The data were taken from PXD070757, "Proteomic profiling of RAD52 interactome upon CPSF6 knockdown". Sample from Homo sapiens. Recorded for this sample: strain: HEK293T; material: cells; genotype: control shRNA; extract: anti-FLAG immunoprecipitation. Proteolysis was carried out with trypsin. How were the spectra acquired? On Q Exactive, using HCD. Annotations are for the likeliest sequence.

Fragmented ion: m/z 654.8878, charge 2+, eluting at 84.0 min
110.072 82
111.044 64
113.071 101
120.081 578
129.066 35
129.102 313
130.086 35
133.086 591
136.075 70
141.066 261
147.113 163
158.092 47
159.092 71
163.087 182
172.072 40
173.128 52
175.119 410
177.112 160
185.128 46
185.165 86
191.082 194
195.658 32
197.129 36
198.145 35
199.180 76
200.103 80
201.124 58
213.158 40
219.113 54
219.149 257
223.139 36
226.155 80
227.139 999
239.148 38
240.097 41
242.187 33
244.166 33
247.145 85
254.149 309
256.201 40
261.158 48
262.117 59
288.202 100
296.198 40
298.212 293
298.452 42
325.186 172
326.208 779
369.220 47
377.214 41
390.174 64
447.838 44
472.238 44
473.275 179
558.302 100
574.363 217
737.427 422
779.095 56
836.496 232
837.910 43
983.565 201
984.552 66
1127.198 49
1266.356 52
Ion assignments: y1 +R at 175.12, y5 at 574.36, y6 +Y at 737.43, y6++ at 369.22, y7 +V at 836.50, y8 +F at 983.57, b2 +[Acetyl]-AL at 227.14, b3 +V at 326.21, b4 +F at 473.28, y1-NH3 at 158.09, a3 at 298.21, internal LV-CO at 185.17, internal LV at 213.16, internal VF-CO at 219.15, internal LK at 242.19, internal VF at 247.15, imm F at 120.08, imm Y at 136.08
Peptide: [Acetyl]-ALVFVYGTLKR
ID confidence: very strong, 99%
Also possible: nothing close
Modified residues: acetylation on the N-terminus
Chemical formula: C63H101N15O15
Theoretical neutral mass: 1307.7602 Da
Matched intensity: 53%
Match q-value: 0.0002
From protein: Gamma-glutamylaminecyclotransferase (GGACT, Q9BVM4)
Measured neutral mass: 1307.761 Da
Residues the ladder does not order: A1-L2, G7-K10